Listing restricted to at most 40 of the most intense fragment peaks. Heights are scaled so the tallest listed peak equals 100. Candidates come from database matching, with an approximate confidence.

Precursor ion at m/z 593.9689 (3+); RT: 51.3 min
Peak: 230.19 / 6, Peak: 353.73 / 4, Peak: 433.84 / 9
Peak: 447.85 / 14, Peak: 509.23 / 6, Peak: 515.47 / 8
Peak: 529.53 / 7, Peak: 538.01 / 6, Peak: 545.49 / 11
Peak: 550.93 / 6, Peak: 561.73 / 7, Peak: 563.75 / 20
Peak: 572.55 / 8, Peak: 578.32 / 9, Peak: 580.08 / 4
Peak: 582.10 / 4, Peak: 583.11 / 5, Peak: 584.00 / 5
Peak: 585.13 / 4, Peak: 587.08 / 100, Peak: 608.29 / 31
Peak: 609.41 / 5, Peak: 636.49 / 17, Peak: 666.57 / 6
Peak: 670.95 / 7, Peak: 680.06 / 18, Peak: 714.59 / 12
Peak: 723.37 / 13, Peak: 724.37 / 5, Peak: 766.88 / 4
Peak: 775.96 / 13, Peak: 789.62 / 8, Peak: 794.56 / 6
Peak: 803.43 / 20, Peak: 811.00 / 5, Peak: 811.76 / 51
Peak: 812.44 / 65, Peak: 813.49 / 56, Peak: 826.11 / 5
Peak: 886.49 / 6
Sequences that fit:
1. [+229.1629]-K[+229.1629]FC[+57.0215]YDVSSC[+57.0215]R 99%
Mods: a TMT 6/10/11-plex tag on the N-terminus, a TMT 6/10/11-plex tag on K1, carbamidomethylation on C3 and carbamidomethylation on C9
Molecular formula: C71[13C]8H124N18[15N]2O22S2
Theoretical neutral mass: 1778.8850 Da
Share of listed intensity explained: 42%
Backbone bonds with an ion: 6 of 9
Protein: Protein LEG1 homolog (LEG1, Q6P5S2)
Taxon: Homo sapiens
Identified fragments: 447.85 is b3++ | 509.23 is y4 | 529.53 is b4++ | 587.08 is b5++ | 608.29 is y5 | 609.41 is y5 iso1 | 636.49 is b6++ | 680.06 is b7++ | 714.59 is b8-H2O++ | 723.37 is y6 or b8++ | 803.43 is b9++ | 886.49 is y7

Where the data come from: The sample under study is from Homo sapiens. Recorded for this sample: material: bronchoalveolar lavage fluid supernatant; mixed groups: active TB pretreatment and end of treatment in one TMT set; extract: albumin and IgG depleted, C18 StageTip fractionated peptides; fraction: fraction 8. The peptides result from digestion with trypsin. Note that the data were acquired on Orbitrap Fusion Lumos with CID fragmentation. Fragment tolerance: 0.5 m/z.